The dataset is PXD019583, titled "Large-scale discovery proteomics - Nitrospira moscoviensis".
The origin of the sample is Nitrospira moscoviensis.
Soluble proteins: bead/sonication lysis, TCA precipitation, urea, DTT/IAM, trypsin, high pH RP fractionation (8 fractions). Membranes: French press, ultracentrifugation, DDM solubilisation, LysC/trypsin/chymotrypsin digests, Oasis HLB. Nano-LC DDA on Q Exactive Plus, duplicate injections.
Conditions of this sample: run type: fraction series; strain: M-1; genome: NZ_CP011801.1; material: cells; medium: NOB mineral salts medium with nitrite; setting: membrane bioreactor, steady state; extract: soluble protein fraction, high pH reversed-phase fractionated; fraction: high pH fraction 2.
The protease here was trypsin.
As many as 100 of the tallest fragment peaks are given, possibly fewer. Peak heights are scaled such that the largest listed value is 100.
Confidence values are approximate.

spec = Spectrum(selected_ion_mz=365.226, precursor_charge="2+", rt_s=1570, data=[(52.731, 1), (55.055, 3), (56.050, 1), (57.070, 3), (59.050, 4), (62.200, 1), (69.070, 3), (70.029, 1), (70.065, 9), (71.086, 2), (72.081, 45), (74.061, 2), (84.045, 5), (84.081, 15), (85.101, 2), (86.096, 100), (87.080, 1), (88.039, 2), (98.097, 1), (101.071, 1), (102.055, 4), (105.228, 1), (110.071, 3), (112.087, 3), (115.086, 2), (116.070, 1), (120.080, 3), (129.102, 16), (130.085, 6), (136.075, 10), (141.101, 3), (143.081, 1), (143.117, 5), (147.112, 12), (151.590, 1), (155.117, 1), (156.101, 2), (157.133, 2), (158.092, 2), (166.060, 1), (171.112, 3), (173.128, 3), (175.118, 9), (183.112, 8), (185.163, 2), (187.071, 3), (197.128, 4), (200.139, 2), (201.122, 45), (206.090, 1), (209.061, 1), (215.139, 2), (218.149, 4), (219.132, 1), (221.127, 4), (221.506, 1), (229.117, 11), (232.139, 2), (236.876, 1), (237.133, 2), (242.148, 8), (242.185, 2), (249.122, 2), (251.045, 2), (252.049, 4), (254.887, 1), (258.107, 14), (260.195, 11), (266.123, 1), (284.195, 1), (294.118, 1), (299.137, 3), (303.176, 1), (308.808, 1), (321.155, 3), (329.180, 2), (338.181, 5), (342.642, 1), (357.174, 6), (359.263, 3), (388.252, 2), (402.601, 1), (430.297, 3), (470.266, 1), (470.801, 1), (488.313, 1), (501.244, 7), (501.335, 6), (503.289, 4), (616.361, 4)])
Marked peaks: {"147.112": "y1 +K", "260.195": "y2 +L", "359.263": "y3 +V", "430.297": "y4 +A", "501.335": "y5 +A", "616.361": "y6 +D", "229.117": "b2 +LD", "129.102": "y1-H2O", "130.085": "y1-NH3", "242.185": "y2-H2O", "201.122": "a2", "115.086": "AA-CO internal", "143.081": "AA internal", "143.117": "AV-CO internal", "171.112": "AV internal", "187.071": "DA internal", "242.148": "AAV internal", "258.107": "DAA internal", "284.195": "AVL internal", "357.174": "DAAV internal", "72.081": "immonium V", "84.081": "immonium K-NH3", "86.096": "immonium L/I", "88.039": "immonium D"}
Peptide matches:
1) LDAAVLK, probability 0.99
Mods: none; Theoretical neutral mass: 728.4432 Da; Bond coverage: 6 of 6; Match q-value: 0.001; Source protein: Lysine--tRNA ligase (lysU, A0A0K2GCL3); Location: 328-334; Observed mass: 728.437 Da